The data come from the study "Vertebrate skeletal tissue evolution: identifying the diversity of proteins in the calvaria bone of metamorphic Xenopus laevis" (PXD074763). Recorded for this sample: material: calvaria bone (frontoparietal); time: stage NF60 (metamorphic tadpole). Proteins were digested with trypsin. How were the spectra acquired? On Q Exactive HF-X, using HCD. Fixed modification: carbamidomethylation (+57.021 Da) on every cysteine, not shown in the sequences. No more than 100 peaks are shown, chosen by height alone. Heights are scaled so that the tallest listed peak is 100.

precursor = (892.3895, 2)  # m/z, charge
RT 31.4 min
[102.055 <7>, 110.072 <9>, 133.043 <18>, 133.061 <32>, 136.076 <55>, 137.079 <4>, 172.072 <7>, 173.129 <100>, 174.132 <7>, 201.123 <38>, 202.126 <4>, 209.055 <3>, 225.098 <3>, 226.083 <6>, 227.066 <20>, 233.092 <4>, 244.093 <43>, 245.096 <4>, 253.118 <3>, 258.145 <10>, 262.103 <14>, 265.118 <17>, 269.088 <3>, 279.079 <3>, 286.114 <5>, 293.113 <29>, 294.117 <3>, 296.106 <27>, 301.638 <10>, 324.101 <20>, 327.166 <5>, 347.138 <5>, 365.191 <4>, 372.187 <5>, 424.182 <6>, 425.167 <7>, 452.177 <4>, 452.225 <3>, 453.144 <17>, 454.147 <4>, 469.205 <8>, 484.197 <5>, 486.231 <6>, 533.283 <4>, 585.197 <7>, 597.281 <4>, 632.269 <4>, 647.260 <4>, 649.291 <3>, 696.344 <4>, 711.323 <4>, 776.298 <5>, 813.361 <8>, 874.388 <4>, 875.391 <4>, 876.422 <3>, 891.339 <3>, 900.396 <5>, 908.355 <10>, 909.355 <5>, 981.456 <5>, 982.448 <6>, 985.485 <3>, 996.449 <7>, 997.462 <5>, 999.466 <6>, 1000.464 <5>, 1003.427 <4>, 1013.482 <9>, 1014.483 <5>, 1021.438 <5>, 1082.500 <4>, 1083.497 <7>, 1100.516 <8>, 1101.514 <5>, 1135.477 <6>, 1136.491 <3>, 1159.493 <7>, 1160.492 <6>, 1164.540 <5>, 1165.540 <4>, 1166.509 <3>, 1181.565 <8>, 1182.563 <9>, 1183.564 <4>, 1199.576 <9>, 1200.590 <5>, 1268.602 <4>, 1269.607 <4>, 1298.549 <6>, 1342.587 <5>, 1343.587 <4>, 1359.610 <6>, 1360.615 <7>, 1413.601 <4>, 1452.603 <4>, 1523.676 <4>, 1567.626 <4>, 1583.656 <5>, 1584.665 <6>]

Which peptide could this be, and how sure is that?
SLGNNYNLHSVCYEN (confident)

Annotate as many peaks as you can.
133.061,y1
262.103,y2
425.167,y3
585.197,y4
908.355,y7
1021.438,y8
1135.477,y9
1298.549,y10
1583.656,y13
201.123,b2
258.145,b3
372.187,b4
486.231,b5
649.291,b6
876.422,b8
1013.482,b9
1100.516,b10
1199.576,b11
1359.610,b12
244.093,y2-H2O
1003.427,y8-H2O
469.205,b5-NH3
632.269,b6-NH3
996.449,b9-NH3
1082.500,b10-H2O
1083.497,b10-NH3
1181.565,b11-H2O
1182.563,b11-NH3
1342.587,b12-NH3
173.129,a2
985.485,a9
172.072,internal-GN
225.098,internal-HS
265.118,internal-YE-CO
286.114,internal-GNN
293.113,internal-YE
296.106,internal-CY-CO
324.101,internal-CY
347.138,internal-SVC
365.191,internal-NLH
452.225,internal-NLHS
453.144,internal-CYE
484.197,internal-HSVC
102.055,immonium E
110.072,immonium H
133.043,immonium C(cam)
136.076,immonium Y
137.079,immonium Y isotope
174.132,a2 isotope
202.126,b2 isotope
245.096,y2-H2O isotope
294.117,internal-YE isotope
454.147,internal-CYE isotope
909.355,y7 isotope
1014.483,b9 isotope
1101.514,b10 isotope
1183.564,b11-NH3 isotope
1343.587,b12-NH3 isotope
1360.615,b12 isotope
1584.665,y13 isotope

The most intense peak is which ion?
The peak at m/z 173.129 is the ion a2, which here means the first 2 residues (SL), charge 1+, minus CO.

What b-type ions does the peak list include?
b2, b3, b4, b5, b6, b8, b9, b10, b11 and b12.

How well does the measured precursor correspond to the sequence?
By calculation the m/z is 892.3889, which means an error of +0.7 ppm.